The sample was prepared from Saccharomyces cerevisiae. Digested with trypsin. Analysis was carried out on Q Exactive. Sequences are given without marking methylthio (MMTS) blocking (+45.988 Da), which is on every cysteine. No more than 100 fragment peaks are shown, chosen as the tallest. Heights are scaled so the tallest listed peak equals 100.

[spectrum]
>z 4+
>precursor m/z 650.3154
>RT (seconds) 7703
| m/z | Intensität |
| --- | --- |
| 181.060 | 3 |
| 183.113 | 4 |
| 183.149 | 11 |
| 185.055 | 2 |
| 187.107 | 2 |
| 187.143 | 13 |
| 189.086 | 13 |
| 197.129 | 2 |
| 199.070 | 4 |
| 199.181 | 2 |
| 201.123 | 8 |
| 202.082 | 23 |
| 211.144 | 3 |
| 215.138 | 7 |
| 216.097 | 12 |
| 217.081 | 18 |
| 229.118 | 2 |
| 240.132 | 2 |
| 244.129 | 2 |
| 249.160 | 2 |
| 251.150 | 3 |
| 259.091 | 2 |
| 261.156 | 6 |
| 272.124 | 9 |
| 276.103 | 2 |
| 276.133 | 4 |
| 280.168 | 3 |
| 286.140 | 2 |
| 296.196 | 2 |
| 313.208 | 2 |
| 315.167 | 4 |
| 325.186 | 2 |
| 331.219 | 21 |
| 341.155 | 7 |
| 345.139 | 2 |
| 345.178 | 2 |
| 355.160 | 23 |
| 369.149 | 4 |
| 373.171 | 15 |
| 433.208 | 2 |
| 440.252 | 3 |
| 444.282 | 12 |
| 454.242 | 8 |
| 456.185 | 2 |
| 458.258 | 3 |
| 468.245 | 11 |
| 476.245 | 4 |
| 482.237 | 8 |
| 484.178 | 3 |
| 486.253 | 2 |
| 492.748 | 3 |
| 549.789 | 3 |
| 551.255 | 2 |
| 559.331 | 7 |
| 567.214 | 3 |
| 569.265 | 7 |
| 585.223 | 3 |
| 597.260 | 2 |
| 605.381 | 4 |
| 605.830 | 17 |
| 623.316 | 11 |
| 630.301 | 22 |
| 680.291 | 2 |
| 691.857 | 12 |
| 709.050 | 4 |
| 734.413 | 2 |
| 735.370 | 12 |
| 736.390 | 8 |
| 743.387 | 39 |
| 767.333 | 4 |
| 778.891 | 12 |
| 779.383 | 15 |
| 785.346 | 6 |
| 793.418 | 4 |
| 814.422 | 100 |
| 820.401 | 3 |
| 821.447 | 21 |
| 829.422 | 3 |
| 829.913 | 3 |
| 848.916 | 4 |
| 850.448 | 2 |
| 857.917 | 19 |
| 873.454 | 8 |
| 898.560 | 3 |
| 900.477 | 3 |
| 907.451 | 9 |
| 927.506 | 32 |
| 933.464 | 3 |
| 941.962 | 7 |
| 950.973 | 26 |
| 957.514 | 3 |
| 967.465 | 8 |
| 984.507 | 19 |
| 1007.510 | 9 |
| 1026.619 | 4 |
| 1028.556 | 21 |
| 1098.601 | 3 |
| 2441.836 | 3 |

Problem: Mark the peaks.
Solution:
950.973 → y17++
331.219 → y2
857.917 → y15++
217.081 → b2
605.830 → y9++
373.171 → int(SGDL)
189.086 → a2
735.370 → y12++
691.857 → y11++
778.891 → y13++
907.451 → y16++
1007.510 → y18++
967.465 → y7-NH3
559.331 → y4
941.962 → y17-H2O++
785.346 → b8
199.070 → b2-H2O
369.149 → int(GSSH)
848.916 → y15-H2O++
767.333 → b8-H2O
585.223 → b6
567.214 → b6-H2O
492.748 → y7++
280.168 → y4++
829.422 → y14++
820.401 → y6-NH3
345.178 → int(SVGT)
680.291 → b7-H2O
286.140 → int(GDL)
313.208 → y2-H2O
244.129 → int(SVG)

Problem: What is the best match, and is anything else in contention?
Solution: TDGSSHLSVGTSSGDLIFYDLDRR
Conf.: confident, 99%
Likely interfering peptide: SNLYSEFAVIR/2 at m/z 649.84, with b2 202.082, b3 315.167, y6 734.413, y7 821.447, y8 984.507